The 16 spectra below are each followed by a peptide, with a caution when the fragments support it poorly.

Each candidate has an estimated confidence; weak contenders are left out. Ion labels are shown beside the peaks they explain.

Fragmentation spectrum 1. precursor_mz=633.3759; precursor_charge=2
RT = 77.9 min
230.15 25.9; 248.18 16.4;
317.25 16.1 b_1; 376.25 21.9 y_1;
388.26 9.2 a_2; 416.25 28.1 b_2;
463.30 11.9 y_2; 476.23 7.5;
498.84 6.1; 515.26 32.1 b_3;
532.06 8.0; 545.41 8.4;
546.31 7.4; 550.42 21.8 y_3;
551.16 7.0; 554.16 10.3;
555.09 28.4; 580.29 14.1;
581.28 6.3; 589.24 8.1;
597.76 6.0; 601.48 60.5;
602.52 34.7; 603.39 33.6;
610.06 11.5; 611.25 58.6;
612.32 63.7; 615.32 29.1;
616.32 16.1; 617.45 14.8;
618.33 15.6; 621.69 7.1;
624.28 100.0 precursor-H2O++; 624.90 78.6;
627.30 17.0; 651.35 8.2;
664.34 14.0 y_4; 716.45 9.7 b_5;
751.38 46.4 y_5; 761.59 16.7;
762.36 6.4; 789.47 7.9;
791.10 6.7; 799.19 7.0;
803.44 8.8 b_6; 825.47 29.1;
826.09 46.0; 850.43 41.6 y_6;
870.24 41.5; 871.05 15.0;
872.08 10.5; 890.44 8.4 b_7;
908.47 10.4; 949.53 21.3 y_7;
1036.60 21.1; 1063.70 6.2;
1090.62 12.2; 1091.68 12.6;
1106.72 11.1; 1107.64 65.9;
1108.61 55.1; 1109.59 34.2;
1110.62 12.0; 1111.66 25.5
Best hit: (tmt)-SVVSNSSK(tmt) (confidence 99%)

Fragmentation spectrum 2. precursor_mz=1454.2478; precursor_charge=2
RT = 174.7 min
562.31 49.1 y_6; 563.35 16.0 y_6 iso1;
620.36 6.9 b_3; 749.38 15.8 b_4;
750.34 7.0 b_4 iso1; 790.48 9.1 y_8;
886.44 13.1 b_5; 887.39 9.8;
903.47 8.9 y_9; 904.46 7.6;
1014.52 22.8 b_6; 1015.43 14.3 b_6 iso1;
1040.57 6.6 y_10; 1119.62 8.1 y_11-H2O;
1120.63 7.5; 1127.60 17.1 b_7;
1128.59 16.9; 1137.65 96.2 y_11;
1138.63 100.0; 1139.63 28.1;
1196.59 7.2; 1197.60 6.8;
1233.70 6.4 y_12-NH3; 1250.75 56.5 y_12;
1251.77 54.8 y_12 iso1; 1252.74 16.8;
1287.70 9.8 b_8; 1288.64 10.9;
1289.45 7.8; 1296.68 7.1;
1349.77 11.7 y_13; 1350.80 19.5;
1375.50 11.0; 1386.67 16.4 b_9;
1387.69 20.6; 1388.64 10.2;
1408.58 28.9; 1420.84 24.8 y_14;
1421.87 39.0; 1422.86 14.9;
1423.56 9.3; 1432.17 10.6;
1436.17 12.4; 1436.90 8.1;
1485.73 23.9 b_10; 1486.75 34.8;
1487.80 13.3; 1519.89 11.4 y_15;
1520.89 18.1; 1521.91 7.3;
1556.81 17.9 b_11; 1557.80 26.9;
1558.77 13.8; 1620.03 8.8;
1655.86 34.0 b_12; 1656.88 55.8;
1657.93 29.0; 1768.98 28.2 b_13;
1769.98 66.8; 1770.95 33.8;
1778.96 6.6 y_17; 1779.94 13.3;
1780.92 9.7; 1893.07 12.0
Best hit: (tmt)-TC(cam)EEHQLC(cam)VVAVLPHILDTGATGR at M+2 (confidence 99%)

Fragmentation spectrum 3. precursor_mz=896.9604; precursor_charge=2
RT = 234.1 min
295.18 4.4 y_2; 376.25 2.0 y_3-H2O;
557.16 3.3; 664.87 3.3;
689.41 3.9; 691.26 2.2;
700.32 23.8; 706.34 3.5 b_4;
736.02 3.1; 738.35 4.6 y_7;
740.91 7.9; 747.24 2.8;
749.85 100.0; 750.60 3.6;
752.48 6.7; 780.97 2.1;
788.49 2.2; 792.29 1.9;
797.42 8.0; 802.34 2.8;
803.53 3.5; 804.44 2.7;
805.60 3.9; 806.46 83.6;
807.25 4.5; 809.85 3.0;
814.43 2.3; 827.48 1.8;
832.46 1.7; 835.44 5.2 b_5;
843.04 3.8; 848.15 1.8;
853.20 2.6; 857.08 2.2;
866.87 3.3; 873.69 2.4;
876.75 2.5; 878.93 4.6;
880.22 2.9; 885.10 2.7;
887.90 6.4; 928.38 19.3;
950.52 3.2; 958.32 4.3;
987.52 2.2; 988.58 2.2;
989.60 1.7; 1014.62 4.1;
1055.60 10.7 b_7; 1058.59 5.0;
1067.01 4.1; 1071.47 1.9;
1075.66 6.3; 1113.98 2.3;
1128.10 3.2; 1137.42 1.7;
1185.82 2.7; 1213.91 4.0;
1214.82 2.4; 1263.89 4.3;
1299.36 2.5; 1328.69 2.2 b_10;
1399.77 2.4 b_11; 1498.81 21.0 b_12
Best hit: (tmt)-LYSLEGYGTDAVIY (confidence 90%)

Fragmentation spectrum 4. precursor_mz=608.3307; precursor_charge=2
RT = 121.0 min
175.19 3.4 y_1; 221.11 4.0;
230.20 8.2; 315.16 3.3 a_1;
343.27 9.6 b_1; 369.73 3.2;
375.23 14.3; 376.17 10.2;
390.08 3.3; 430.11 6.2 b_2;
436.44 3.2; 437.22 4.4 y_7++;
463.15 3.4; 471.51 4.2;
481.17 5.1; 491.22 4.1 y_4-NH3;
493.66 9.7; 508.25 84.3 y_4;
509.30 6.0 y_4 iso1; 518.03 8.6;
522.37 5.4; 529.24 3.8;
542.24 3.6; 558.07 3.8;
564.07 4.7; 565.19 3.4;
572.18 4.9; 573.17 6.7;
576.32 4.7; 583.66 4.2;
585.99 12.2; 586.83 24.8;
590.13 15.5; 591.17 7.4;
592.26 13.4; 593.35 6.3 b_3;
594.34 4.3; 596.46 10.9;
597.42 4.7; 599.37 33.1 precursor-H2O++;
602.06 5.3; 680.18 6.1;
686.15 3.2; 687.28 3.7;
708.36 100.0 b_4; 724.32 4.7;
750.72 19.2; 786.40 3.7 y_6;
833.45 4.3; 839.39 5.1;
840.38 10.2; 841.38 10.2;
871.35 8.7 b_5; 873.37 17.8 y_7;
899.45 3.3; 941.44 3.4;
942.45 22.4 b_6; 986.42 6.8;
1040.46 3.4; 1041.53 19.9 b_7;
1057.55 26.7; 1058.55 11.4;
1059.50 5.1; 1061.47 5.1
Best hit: (tmt)-LSYDYAVR (confidence 99%)

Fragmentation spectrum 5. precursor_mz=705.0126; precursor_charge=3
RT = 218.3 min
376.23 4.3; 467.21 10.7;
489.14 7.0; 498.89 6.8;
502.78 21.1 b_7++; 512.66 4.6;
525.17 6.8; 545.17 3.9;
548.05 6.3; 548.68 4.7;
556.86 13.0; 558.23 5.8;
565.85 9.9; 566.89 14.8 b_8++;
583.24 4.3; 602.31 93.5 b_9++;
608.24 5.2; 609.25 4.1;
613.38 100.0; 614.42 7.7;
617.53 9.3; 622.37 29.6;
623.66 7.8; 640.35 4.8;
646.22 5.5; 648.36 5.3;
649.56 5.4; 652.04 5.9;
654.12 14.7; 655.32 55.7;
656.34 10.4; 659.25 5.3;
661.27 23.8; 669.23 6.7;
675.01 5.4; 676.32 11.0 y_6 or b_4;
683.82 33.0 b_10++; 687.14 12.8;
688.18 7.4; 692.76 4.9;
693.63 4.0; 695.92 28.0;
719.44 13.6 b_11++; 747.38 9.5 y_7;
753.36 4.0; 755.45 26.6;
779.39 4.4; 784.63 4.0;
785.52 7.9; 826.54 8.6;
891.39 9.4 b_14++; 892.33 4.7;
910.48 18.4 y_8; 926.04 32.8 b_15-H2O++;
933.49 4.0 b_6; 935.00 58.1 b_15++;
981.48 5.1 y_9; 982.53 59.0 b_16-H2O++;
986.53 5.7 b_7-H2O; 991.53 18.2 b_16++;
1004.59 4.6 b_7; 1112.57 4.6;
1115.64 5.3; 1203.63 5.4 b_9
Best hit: (tmt)-AVEFQEAQAYADDNSLL (confidence 90%)

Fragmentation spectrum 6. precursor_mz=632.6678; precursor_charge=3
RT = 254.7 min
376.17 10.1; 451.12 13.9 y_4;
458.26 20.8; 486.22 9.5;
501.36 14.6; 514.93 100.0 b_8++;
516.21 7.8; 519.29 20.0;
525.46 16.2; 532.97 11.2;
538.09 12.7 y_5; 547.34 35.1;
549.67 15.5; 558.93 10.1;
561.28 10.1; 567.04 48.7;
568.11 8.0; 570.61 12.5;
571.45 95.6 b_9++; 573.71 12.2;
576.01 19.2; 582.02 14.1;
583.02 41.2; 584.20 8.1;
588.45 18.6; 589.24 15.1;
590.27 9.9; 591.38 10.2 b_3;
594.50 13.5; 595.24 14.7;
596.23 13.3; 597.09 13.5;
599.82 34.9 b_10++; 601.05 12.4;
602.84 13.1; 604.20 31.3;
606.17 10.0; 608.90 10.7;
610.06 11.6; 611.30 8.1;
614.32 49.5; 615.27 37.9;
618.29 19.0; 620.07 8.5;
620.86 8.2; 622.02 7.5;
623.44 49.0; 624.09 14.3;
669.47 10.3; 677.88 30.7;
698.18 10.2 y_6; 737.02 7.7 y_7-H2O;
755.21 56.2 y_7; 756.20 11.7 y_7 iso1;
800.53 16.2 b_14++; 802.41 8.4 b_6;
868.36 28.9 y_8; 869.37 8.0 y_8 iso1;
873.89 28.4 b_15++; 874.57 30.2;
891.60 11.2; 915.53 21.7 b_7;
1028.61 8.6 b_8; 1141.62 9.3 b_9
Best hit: (tmt)-LTFPGGLLIGC(cam)SPGFM (confidence 90%)

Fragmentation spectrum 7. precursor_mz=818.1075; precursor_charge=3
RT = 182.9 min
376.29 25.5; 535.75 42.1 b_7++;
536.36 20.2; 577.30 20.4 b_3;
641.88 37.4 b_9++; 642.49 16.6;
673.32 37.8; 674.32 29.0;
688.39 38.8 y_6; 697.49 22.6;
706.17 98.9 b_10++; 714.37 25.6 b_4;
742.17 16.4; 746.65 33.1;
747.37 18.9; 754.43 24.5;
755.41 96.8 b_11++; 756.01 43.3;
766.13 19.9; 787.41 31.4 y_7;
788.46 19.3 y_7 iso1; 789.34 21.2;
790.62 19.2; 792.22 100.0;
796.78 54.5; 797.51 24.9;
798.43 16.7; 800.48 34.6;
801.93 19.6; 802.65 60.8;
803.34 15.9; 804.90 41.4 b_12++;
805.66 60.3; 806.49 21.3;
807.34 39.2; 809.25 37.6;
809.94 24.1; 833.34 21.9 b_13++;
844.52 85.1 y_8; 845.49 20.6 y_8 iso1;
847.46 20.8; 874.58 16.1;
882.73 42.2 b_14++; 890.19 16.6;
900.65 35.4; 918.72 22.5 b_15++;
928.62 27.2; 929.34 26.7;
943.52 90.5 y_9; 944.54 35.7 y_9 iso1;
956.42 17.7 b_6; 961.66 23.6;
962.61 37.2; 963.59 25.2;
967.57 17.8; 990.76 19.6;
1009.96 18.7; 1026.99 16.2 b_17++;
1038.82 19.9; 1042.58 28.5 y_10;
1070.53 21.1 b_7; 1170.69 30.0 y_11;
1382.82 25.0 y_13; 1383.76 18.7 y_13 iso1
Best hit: (tmt)-SFLHQNNPDQVVGVASELLR (confidence 99%)

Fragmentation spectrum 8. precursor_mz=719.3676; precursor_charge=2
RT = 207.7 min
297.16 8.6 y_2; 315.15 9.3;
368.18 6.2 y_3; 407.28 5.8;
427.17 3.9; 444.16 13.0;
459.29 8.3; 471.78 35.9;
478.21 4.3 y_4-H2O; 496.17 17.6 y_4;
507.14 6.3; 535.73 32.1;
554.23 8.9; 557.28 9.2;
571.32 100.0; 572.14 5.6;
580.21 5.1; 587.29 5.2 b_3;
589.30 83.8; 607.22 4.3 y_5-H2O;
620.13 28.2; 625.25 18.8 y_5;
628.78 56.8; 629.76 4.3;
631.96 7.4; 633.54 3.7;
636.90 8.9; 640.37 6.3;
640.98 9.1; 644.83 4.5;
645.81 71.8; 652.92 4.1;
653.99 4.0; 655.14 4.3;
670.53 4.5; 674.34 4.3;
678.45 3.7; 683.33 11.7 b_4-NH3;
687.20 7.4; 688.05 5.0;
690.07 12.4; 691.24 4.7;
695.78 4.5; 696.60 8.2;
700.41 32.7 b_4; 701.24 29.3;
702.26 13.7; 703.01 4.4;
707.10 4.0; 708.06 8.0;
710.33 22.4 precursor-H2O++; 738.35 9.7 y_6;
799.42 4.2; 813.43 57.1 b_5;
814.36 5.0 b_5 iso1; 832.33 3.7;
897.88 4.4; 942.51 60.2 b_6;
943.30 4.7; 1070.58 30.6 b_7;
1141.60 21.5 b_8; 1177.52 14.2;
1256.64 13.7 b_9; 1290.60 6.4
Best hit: (tmt)-VEEILEQADY (confidence 99%)

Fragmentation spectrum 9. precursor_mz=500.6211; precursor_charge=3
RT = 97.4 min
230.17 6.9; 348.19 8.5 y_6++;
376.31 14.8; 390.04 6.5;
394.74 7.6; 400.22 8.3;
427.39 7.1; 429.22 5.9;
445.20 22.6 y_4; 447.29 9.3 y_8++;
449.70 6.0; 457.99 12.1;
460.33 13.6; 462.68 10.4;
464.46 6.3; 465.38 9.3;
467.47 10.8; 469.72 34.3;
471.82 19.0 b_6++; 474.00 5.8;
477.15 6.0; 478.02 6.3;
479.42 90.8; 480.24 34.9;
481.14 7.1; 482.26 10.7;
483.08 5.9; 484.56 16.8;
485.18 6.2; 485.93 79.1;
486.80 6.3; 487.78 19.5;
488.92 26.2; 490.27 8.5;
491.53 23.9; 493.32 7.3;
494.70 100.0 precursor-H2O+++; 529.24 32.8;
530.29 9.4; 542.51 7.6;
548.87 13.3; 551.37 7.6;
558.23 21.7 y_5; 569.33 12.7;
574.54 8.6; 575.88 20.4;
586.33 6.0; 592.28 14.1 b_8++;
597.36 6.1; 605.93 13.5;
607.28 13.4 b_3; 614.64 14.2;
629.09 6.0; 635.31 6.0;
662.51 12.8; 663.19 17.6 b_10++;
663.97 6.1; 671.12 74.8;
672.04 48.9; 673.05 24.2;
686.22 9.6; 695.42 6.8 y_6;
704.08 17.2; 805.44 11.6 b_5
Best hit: (tmt)-YITPTHIQAAR (confidence 98%)

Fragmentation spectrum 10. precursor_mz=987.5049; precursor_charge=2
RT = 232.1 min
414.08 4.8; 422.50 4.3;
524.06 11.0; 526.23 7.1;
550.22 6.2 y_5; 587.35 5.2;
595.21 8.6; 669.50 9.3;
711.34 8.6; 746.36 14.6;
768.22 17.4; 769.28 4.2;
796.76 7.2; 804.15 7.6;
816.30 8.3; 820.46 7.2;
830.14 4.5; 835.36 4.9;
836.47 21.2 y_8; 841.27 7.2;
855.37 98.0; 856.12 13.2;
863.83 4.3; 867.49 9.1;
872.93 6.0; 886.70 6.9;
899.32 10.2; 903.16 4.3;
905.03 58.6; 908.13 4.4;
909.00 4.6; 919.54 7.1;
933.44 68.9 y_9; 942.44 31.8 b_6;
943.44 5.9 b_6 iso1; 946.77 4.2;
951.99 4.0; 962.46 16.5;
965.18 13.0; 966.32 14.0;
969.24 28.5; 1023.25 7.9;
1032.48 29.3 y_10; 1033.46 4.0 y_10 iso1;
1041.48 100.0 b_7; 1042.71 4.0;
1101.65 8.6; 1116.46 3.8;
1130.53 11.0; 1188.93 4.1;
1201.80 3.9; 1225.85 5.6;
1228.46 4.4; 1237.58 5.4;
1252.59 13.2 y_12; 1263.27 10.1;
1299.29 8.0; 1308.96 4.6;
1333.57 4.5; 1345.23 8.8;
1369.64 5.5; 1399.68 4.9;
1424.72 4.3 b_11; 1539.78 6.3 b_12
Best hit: (tmt)-SYIEGYVPSQADVAVF (confidence 90%)

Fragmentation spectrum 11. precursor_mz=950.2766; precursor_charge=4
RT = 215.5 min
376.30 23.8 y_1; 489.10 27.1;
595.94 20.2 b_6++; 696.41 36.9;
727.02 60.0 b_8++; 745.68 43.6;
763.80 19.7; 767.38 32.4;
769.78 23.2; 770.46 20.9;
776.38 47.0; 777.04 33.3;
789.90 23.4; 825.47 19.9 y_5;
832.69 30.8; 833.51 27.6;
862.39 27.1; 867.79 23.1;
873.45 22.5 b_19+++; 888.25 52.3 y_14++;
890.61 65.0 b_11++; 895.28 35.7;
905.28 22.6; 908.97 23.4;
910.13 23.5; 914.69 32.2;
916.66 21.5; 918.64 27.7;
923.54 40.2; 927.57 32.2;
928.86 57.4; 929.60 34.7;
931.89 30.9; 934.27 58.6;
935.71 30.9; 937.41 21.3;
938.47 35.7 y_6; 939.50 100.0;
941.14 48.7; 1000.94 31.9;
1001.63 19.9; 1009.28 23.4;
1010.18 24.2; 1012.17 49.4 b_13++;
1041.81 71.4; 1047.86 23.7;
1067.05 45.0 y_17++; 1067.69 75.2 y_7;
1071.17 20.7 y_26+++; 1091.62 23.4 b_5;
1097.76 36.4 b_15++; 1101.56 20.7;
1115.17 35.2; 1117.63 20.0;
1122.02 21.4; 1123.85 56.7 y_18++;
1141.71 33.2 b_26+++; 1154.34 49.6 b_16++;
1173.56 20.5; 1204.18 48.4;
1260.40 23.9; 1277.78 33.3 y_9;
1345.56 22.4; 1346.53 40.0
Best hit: (tmt)-K(tmt)GHFYVFDVLDQDGNIVNPLEIQAHLK(tmt) at M+1 (confidence 75%); alternatively (tmt)-K(tmt)GHFYVFDVLDQDGN(deam)IVNPLEIQAHLK(tmt) (confidence 15%)

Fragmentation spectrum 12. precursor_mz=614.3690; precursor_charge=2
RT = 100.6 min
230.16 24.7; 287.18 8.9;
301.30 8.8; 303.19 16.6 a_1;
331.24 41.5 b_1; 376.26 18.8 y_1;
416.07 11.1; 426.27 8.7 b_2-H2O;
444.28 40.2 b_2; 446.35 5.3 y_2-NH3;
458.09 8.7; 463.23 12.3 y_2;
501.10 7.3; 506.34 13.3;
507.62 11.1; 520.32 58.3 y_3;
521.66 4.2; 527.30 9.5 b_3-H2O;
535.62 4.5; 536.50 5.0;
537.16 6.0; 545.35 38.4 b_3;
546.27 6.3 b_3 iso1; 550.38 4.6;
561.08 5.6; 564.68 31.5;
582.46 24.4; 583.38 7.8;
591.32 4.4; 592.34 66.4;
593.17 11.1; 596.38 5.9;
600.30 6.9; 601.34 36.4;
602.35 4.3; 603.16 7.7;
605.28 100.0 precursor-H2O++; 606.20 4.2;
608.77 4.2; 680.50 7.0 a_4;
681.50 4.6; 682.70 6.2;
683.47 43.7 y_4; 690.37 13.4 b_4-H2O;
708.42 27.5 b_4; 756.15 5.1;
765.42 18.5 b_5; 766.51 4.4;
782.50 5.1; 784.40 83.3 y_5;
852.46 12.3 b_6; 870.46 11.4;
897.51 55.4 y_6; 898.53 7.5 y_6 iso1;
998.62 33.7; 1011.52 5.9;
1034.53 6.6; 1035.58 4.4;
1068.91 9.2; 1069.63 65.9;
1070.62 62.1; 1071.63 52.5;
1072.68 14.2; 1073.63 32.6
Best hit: (tmt)-TITYGSK(tmt) (confidence 99%)

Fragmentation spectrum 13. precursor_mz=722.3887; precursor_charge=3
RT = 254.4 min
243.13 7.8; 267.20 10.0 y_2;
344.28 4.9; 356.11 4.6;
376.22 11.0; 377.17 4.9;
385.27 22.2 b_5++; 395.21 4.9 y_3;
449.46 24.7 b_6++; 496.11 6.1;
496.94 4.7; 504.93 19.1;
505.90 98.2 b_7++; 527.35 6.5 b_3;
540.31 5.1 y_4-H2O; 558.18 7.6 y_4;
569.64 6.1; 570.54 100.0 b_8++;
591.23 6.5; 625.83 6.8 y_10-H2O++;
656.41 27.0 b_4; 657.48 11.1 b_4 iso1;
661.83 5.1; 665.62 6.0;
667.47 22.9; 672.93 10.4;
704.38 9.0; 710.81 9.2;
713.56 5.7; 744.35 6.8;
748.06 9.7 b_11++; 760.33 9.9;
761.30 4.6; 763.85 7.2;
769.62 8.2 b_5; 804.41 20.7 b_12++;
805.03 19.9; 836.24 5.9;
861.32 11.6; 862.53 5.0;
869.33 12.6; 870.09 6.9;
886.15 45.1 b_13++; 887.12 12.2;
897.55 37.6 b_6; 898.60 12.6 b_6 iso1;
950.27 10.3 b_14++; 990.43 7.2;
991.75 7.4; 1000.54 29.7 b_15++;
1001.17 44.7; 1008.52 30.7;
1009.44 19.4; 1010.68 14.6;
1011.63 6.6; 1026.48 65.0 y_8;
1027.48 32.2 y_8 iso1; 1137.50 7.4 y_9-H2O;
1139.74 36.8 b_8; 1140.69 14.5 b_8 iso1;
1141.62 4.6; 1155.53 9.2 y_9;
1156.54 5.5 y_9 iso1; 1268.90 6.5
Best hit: (tmt)-ALLELQLEPEELYQTF (confidence 99%)

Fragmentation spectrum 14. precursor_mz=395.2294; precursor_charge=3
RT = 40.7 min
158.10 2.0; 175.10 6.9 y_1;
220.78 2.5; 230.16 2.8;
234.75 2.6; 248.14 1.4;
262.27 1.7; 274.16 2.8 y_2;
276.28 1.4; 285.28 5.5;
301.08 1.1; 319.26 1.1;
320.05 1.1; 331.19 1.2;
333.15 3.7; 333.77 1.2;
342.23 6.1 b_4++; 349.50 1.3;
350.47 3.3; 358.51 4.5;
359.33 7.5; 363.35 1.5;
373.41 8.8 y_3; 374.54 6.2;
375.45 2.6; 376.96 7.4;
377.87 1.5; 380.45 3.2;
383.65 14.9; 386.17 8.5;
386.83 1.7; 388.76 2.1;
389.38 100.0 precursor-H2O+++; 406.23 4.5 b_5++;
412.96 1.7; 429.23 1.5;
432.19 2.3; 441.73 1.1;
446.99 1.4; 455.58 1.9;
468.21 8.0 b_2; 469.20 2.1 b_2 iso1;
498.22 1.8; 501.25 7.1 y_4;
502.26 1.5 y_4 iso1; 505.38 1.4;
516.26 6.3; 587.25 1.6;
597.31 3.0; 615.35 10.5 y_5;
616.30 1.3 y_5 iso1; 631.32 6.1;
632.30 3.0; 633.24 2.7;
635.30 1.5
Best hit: (tmt)-THTNQVVR (confidence 99%)

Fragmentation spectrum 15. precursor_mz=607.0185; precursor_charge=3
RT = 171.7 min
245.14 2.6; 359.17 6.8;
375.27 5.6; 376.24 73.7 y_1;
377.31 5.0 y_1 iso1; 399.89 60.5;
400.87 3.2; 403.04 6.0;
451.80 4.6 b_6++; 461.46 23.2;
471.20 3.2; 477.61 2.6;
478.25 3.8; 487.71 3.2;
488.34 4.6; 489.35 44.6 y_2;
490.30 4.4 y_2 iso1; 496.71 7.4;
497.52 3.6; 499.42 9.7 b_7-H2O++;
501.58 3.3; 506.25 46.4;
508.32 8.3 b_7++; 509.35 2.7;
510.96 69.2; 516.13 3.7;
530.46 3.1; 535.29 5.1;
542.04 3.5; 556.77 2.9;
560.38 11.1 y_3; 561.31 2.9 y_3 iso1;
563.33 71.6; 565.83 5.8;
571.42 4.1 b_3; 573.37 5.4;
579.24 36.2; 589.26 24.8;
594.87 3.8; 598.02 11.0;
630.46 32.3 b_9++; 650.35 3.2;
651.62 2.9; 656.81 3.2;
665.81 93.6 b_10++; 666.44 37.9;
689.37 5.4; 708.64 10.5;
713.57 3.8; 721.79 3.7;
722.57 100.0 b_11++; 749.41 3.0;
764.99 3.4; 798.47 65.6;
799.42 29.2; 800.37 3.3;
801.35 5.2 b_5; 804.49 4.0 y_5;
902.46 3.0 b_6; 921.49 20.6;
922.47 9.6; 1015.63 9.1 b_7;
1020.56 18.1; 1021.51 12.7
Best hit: (tmt)-VLETETLDEAIK(tmt) (confidence 90%)

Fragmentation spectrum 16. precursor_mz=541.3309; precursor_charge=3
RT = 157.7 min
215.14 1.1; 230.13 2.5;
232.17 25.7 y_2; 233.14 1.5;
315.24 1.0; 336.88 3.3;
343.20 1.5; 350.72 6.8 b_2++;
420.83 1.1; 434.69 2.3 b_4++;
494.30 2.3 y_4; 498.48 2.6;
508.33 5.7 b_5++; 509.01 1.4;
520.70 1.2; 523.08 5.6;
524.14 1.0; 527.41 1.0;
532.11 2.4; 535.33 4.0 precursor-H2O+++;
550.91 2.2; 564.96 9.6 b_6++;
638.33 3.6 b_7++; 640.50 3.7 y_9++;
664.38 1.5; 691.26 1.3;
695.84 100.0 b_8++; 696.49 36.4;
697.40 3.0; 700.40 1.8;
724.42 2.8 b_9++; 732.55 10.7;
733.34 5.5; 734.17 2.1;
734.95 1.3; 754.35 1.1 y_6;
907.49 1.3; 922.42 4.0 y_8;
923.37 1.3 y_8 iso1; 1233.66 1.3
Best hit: (tmt)-LK(tmt)PAFIFDGR (confidence 99%)

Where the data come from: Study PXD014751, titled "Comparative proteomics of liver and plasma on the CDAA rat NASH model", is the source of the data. This sample is of Rattus norvegicus origin. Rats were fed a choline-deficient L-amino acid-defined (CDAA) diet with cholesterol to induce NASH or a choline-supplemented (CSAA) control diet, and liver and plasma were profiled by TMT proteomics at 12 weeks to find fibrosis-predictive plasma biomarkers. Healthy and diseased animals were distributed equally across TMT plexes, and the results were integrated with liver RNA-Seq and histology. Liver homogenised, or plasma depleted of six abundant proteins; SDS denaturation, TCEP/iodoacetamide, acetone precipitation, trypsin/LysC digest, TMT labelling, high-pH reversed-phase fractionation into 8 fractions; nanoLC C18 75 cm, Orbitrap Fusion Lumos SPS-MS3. Sample details: strain: Han Wistar (RjHan:WI); time: 12 weeks on diet; diet: CDAA and CSAA animals mixed in one TMT plex. Proteolysis was carried out with trypsin. Fragmentation was carried out by CID, with Orbitrap Fusion Lumos as the instrument. Expect fragment mass errors of up to 0.5 m/z.